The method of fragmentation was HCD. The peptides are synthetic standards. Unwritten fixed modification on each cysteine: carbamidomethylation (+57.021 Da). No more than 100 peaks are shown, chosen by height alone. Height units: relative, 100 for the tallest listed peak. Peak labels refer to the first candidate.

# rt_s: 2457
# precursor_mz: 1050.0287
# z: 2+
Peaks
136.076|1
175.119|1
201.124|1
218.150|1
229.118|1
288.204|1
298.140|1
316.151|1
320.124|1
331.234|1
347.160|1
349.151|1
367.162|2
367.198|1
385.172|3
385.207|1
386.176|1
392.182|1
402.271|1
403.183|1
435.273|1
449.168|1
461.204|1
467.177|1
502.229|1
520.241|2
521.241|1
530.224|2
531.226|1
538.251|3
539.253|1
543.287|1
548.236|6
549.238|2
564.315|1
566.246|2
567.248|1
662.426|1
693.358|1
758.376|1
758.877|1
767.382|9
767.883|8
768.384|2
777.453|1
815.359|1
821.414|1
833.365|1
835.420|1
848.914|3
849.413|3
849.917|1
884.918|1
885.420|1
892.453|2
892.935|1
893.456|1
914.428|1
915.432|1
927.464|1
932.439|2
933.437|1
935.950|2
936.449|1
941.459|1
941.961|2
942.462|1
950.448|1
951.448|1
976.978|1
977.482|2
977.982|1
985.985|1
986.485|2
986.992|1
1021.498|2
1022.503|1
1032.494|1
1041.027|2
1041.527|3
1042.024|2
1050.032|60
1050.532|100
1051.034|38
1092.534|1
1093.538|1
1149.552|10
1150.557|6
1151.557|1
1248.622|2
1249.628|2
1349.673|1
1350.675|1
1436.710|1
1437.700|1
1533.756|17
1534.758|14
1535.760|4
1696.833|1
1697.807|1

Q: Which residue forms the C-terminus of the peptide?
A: It is lysine (K).

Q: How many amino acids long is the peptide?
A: 18 residues in total.

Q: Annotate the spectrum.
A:
218.150	y2+
331.234	y3+
402.271	y4+
662.426	y6+
777.453	y7+
985.985	y17++
835.420	b7+
950.448	b8+
884.918	b15++
941.459	b16++
976.978	b17++
201.124	y2-NH3+
932.439	b8-H2O+
1041.027	prec-H2O++
1041.527	prec-NH3++
1050.032	prec++
885.420	b15++ M+1
933.437	b8-H2O+ M+1
941.961	b16++ M+1
942.462	b16++ M+2
951.448	b8+ M+1
977.482	b17++ M+1
977.982	b17++ M+2
986.485	y17++ M+1
986.992	y17++ M+2
1042.024	prec-NH3++ M+1
1050.532	prec++ M+1
1051.034	prec++ M+2

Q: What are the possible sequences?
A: KTSLFEEDKEDDLFAIAK
ID confidence: 99%
Not ruled out: none found
Likely also present: EVSSYPSTVGAEAQEEFLR [z=2] - y1+ 175.119, b2+ 229.118, y2+ 288.204, b3+ 316.151, b4+ 403.183, y3+ 435.273, y4+ 564.315, b5+ 566.246, y5+ 693.358, y6+ 821.414, y7+ 892.453, y8+ 1021.498, y9+ 1092.534, y10+ 1149.552, y11+ 1248.622, y12+ 1349.673, y13+ 1436.710, y14+ 1533.756